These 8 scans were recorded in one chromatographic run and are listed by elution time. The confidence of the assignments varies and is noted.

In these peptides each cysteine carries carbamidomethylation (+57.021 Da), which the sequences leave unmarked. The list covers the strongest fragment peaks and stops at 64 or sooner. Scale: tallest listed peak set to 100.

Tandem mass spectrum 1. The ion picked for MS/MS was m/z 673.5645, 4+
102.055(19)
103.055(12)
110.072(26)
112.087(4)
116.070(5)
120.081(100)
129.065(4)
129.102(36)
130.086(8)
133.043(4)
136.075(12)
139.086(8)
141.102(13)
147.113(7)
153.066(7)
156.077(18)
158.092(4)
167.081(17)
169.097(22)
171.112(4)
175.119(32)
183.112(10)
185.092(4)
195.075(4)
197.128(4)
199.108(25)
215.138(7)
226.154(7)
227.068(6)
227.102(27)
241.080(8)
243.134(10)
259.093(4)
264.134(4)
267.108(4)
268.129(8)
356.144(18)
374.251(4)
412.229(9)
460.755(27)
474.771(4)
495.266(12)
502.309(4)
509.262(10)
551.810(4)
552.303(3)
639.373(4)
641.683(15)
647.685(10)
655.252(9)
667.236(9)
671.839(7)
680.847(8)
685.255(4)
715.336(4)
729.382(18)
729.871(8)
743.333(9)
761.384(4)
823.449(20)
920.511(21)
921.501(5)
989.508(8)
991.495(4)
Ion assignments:
- y1 +R, 175.12
- y3 +AK, 374.25
- y4 +Q, 502.31
- y5 +H, 639.37
- y7 +PS, 823.45
- y7++, 412.23
- y8 +P, 920.51
- y8++, 460.76
- b2 +AP, 169.10
- y1-NH3, 158.09
- y9-H3PO4++, 495.27
- y10-H3PO4++, 551.81
- y12-H3PO4++, 680.85
- y13-H3PO4++, 729.38
- a2, 141.10
- int(PS-H2O), 167.08
- int(PS), 185.09
- int(PV), 197.13
- int(PE-CO), 199.11
- int(EL-CO), 215.14
- int(PE), 227.10
- int(EE-H2O), 241.08
- int(EL), 243.13
- int(EE), 259.09
- int(PEE), 356.14
- immonium E, 102.06
- immonium H, 110.07
- immonium R-NH3, 112.09
- immonium F, 120.08
- immonium C(cam), 133.04
Peptide: APVPSTCSSTFPEELS[Phospho]PPSHQAKR at M+1, probability 0.90

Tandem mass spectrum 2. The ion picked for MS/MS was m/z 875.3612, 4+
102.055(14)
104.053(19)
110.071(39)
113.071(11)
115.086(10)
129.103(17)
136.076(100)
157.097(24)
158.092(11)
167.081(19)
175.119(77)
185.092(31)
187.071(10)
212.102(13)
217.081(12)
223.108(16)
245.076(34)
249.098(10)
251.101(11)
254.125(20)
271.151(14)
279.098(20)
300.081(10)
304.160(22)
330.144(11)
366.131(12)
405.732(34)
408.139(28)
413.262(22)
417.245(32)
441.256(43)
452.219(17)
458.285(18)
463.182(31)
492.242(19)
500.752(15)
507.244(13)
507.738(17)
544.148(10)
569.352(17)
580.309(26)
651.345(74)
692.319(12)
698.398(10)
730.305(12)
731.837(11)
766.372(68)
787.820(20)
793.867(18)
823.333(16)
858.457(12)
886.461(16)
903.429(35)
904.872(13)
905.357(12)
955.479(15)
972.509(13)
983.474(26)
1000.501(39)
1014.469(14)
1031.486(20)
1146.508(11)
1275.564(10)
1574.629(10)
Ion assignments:
- y1 +R, 175.12
- y2 +E, 304.16
- y3 +L, 417.25
- y4 +Y, 580.31
- y5 +A, 651.35
- y6 +D, 766.37
- y7 +H, 903.43
- y7++, 452.22
- y8 +Q, 1031.49
- y9 +D, 1146.51
- y10 +E, 1275.56
- b2 +NR, 271.15
- b4 +GL, 441.26
- b5 +K, 569.35
- b6 +E, 698.40
- b8 +GM, 886.46
- b9 +N, 1000.50
- b9++, 500.75
- b13++, 731.84
- y1-NH3, 158.09
- y8-NH3, 1014.47
- y8-H2O++, 507.24
- y8-NH3++, 507.74
- y12-H3PO4++, 730.31
- y13-H3PO4, 1574.63
- y13-H3PO4++, 787.82
- y14-H3PO4++, 823.33
- y15-H3PO4++, 904.87
- b2-NH3, 254.13
- b9-NH3, 983.47
- b9-NH3++, 492.24
- a4, 413.26
- a8, 858.46
- a9, 972.51
- int(PS-CO), 157.10
- int(PS-H2O), 167.08
- int(PS), 185.09
- int(EG), 187.07
- int(NP), 212.10
- int(DE-CO), 217.08
- int(SY-CO), 223.11
- int(DE), 245.08
- int(SY), 251.10
- int(YD), 279.10
- int(SYD), 366.13
- int(YDE), 408.14
- int(PSYD), 463.18
- immonium E, 102.06
- immonium M, 104.05
- immonium H, 110.07
- immonium Y, 136.08
Peptide: NRGLKEGMNPSYDEYADS[Phospho]DEDQHDAYLER at M+1, probability 0.99

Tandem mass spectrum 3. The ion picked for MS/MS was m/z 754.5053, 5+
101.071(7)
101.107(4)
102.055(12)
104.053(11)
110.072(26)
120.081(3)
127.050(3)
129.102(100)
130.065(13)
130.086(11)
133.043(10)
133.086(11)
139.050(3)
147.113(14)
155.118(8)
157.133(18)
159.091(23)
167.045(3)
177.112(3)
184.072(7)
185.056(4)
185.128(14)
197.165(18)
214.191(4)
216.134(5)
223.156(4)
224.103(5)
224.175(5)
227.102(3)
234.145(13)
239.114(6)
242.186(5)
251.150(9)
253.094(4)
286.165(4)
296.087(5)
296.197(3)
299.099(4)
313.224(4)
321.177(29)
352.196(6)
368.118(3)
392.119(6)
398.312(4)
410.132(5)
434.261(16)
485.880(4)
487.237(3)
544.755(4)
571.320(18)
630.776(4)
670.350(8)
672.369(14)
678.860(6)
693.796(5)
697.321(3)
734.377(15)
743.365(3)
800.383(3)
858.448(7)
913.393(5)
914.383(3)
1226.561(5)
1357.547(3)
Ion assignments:
- y1 +K, 147.11
- y2 +S, 234.15
- y3 +S, 321.18
- y4 +L, 434.26
- y5 +H, 571.32
- y5++, 286.17
- y6 +T, 672.37
- y7 +W, 858.45
- y8++ +D, 487.24
- y9++ +D, 544.76
- y11++ +GD, 630.78
- b2 +KI, 242.19
- b3 +A, 313.22
- b12++, 670.35
- b13++ +Q, 734.38
- y1-H2O, 129.10
- y1-NH3, 130.09
- y2-H2O, 216.13
- y13-H3PO4++, 693.80
- b2-H2O, 224.18
- b3-NH3, 296.20
- a1, 101.11
- a2, 214.19
- int(IA-CO), 157.13
- int(IA), 185.13
- int(HL-CO), 223.16
- int(PE), 227.10
- int(TH), 239.11
- int(HL), 251.15
- int(THL), 352.20
- immonium Q, 101.07
- immonium E, 102.06
- immonium M, 104.05
- immonium H, 110.07
- immonium C(cam), 133.04
- immonium W, 159.09
Peptide: KIALESEGRPEEQMES[Phospho]DNCS[Phospho]GGDDDWTHLSSK at M+1, probability 0.85; other, probability 0.15

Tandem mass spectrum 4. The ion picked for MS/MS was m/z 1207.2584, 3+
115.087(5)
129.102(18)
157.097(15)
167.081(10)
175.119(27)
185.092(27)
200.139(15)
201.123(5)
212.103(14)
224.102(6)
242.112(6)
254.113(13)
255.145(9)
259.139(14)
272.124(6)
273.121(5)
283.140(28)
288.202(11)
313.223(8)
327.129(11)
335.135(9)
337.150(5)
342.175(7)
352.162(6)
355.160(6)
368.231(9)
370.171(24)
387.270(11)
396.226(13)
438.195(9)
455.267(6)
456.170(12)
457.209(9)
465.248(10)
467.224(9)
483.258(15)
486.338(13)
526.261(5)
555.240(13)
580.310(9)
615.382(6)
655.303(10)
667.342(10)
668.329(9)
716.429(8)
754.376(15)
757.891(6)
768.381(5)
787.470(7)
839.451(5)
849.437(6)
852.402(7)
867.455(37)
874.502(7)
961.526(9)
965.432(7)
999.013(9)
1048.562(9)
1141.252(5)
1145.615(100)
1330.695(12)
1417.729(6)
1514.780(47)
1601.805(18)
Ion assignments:
- y1 +R, 175.12
- y2 +L, 288.20
- y3 +V, 387.27
- y4 +V, 486.34
- y5 +E, 615.38
- y6 +T, 716.43
- y7 +A, 787.47
- y8 +S, 874.50
- y9 +S, 961.53
- y10 +S, 1048.56
- y11 +P, 1145.62
- y13 +GQ, 1330.70
- y14 +S, 1417.73
- y15 +P, 1514.78
- y15++, 757.89
- y16 +S, 1601.81
- y21++, 999.01
- b2 +AK, 200.14
- b8, 965.43
- y17-NH3++, 849.44
- b5-H3PO4, 526.26
- b6-H3PO4, 655.30
- b7-H3PO4, 754.38
- b8-H3PO4, 867.46
- int(PS-CO), 157.10
- int(PS-H2O), 167.08
- int(PS), 185.09
- int(LS), 201.12
- int(PGG), 212.10
- int(SPG-H2O), 224.10
- int(SPG), 242.11
- int(PSS-H2O), 254.11
- int(PSS), 272.12
- int(SGQ), 273.12
- int(GQP), 283.14
- int(PSGQ), 370.17
- int(PGGAL), 396.23
- int(PSGQP), 467.22
- int(PGGALS), 483.26
Peptide: AKS[Phospho]QEEVLPSSTTPSPGGALSPSGQPSSSATEVVLR at M+1, probability 0.99

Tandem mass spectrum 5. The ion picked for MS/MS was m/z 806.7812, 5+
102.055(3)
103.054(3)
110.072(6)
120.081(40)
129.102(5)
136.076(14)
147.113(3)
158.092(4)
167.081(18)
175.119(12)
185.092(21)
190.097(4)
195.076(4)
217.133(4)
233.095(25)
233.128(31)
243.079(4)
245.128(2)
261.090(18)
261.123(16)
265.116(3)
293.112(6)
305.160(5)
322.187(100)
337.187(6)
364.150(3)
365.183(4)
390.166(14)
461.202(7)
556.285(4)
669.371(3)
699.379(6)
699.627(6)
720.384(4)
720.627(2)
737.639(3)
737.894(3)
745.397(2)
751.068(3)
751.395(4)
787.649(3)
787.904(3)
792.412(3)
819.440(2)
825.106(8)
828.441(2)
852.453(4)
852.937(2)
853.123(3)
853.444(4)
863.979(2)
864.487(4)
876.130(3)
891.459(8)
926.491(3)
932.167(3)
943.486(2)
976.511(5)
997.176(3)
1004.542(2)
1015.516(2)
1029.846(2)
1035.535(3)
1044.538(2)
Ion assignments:
- y1 +R, 175.12
- y2 +F, 322.19
- y8, 976.51
- y16++, 863.98
- b2 +EM, 261.09
- y1-NH3, 158.09
- y2-NH3, 305.16
- b2-H2O, 243.08
- a1, 102.06
- a2, 233.10
- int(FP-CO), 217.13
- int(PY-CO), 233.13
- int(FP), 245.13
- int(PY), 261.12
- int(YE-CO), 265.12
- int(YE), 293.11
- int(YEA), 364.15
- int(PYE), 390.17
- int(PYEA), 461.20
- immonium F, 120.08
- immonium Y, 136.08
- y16++ isotope, 864.49
Peptide: EMFPYEAST[Phospho]PTGIS[Phospho]ASCRRPIKGAAGRPLELSDFR at M+2, probability 0.10; EMFPYEAS[Phospho]T[Phospho]PTGISASCRRPIKGAAGRPLELSDFR at M+2, probability 0.10; EMFPYEAST[Phospho]PTGISAS[Phospho]CRRPIKGAAGRPLELSDFR at M+2, probability 0.05; EMFPY[Phospho]EAST[Phospho]PTGISASCRRPIKGAAGRPLELSDFR at M+2, probability 0.05; other, probability 0.70

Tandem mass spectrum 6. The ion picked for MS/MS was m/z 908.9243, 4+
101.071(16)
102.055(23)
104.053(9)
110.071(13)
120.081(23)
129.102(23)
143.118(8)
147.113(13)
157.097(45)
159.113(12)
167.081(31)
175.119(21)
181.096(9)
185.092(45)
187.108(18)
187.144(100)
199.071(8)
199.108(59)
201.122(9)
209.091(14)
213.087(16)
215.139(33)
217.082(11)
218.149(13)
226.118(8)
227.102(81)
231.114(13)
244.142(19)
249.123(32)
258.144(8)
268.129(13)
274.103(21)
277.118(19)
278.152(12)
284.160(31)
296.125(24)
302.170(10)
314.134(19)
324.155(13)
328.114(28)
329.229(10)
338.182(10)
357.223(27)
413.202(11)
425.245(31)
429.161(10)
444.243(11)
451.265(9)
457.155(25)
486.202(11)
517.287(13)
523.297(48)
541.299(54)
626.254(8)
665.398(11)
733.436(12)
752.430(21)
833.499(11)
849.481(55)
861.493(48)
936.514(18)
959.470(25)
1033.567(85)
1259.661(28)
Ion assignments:
- y1 +R, 175.12
- y2 +Y, 338.18
- y3 +I, 451.27
- y5 +TL, 665.40
- y6 +S, 752.43
- y7 +P, 849.48
- y7++, 425.25
- y8 +S, 936.51
- y9 +P, 1033.57
- y9++, 517.29
- y11 +PE, 1259.66
- b2 +SR, 244.14
- b3 +I, 357.22
- b8, 959.47
- b5-H3PO4, 523.30
- b7-H3PO4, 733.44
- b8-H3PO4, 861.49
- a3, 329.23
- int(STL-H2O), 284.16
- int(TPD-H2O), 296.13
- int(STL), 302.17
- int(TPD), 314.13
- int(PEP), 324.16
- int(PDD), 328.11
- int(TPDD), 429.16
- int(PDDE), 457.16
- int(QPEM), 486.20
- immonium Q, 101.07
- immonium E, 102.06
- immonium M, 104.05
Peptide: SRIPS[Phospho]PLQPEMQGTPDDEPSEPEPSPSTLIYR at M+2, probability 0.90

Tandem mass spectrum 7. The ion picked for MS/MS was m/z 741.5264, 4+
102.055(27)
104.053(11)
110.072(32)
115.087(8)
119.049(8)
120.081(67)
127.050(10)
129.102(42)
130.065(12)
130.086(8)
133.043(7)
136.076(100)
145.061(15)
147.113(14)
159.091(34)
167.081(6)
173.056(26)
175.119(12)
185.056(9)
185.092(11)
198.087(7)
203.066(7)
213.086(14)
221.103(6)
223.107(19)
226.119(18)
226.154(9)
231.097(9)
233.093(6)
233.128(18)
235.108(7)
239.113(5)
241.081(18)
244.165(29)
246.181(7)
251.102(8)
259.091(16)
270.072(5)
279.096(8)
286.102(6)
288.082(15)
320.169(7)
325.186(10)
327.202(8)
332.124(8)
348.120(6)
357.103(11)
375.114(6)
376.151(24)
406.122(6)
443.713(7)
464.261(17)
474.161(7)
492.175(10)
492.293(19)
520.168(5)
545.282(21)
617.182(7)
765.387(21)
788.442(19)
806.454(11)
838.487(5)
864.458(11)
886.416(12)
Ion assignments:
- y1 +K, 147.11
- y2 +P, 244.17
- y7, 886.42
- y7++, 443.71
- b2 +DG, 173.06
- b3 +D, 288.08
- b4 +S, 375.11
- y1-H2O, 129.10
- y1-NH3, 130.09
- y2-H2O, 226.15
- y3-H3PO4, 327.20
- y4-H3PO4, 464.26
- y7-H3PO4, 788.44
- b3-H2O, 270.07
- b4-H2O, 357.10
- b5-H2O, 520.17
- a2, 145.06
- int(DS-H2O), 185.06
- int(DP-CO), 185.09
- int(DS), 203.07
- int(DP), 213.09
- int(SY-CO), 223.11
- int(PQ), 226.12
- int(TE), 231.10
- int(SY-H2O), 233.09
- int(EE-H2O), 241.08
- int(SY), 251.10
- int(EE), 259.09
- int(YD), 279.10
- int(PQV), 325.19
- int(YDP), 376.15
- immonium E, 102.06
- immonium M, 104.05
- immonium H, 110.07
- immonium F, 120.08
- immonium Y, 136.08
Peptide: DGDSYDPYDFS[Phospho]DTEEEMPQVHT[Phospho]PK at M+1, probability 0.40; DGDSYDPYDFSDT[Phospho]EEEMPQVHT[Phospho]PK at M+1, probability 0.25; DGDSYDPY[Phospho]DFSDTEEEMPQVHT[Phospho]PK at M+1, probability 0.20; other, probability 0.15

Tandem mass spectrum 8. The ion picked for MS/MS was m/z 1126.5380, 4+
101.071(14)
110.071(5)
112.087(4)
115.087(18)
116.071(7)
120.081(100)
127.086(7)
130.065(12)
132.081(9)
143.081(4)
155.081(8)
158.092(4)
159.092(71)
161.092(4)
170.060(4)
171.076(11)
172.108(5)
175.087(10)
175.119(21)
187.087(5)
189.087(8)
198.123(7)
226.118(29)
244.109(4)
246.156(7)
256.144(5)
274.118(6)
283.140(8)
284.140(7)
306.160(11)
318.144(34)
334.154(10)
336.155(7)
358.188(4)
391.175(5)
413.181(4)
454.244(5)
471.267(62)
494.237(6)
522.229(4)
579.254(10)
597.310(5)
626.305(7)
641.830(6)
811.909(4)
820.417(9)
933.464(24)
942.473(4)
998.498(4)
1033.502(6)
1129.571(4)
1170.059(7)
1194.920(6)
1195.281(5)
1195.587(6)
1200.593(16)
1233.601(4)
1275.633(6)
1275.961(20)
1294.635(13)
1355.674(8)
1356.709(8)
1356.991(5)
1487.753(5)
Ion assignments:
- y1 +R, 175.12
- y2 +A, 246.16
- y4 +PQ, 471.27
- b2 +ST, 189.09
- b3 +F, 336.16
- b4 +W, 522.23
- b5 +G, 579.25
- y1-NH3, 158.09
- y4-NH3, 454.24
- y6-H3PO4, 597.31
- y11-H3PO4, 1129.57
- y13-H3PO4, 1355.67
- y15-H3PO4++, 820.42
- y17-H3PO4++, 933.46
- y19-H3PO4++, 1033.50
- y21-H3PO4++, 1170.06
- y28-H3PO4++, 1487.75
- b2-H2O, 171.08
- b3-H2O, 318.14
- a2, 161.09
- a4, 494.24
- int(GP-CO), 127.09
- int(GP), 155.08
- int(PQ-CO), 198.12
- int(PQ), 226.12
- int(WG), 244.11
- int(PW-CO), 256.14
- int(SW), 274.12
- int(GPQ), 283.14
- int(PW), 284.14
- int(FW-CO), 306.16
- int(FW), 334.15
- int(FWG), 391.18
- int(PWE), 413.18
- int(PWEGR), 626.31
- immonium Q, 101.07
- immonium R-NH3, 112.09
- immonium F, 120.08
- immonium W, 159.09
Peptide: STFWGPQPWEGRPPATGLVSWAEPEQRPEASVQFGS[Phospho]PQAR at M+2, probability 0.85; other, probability 0.15

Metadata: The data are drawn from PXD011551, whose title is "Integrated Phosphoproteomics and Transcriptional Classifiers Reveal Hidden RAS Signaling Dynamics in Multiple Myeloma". Sample from Homo sapiens. Recorded for this sample: health: multiple myeloma; strain: MM.1S; extract: phosphopeptide enrichment (Fe3+-IMAC). Digestion of the proteins employed trypsin. Fragment spectra were generated by HCD and measured on Q Exactive Plus.